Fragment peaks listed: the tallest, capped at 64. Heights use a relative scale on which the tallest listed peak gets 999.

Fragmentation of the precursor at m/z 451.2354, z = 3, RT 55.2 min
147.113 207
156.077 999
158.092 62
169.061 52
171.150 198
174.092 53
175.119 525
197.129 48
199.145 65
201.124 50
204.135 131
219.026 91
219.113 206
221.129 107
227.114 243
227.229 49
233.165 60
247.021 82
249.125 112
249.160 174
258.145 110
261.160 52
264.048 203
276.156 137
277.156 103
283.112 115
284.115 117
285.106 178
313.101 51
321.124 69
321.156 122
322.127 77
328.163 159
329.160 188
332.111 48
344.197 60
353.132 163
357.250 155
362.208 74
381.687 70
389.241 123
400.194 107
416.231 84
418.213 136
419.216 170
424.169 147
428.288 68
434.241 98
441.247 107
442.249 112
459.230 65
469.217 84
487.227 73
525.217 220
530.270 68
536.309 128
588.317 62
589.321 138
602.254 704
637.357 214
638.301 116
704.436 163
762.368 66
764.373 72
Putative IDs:
* RGDASDITFLEK (0.99)
Modifications: none
Elemental formula: C58H94N16O21
Error: +4.7 ppm
Bond coverage: 9 of 11
What each peak is: 156.077 [b3-H2O^2], 602.254 [b6], 637.357 [y5], 147.113 [y1], 329.160 [b3], 276.156 [y2], 536.309 [y4], 389.241 [y3], 258.145 [y2-H2O], 400.194 [b4], 469.217 [b5-H2O], 362.208 [internal ITF], 487.227 [b5], 459.230 [a5], 344.197 [internal ITF-H2O]

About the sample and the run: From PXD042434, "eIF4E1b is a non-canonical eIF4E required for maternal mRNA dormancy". Sample species: Danio rerio. Proteins were proteolysed with trypsin. Method used for fragmentation: HCD.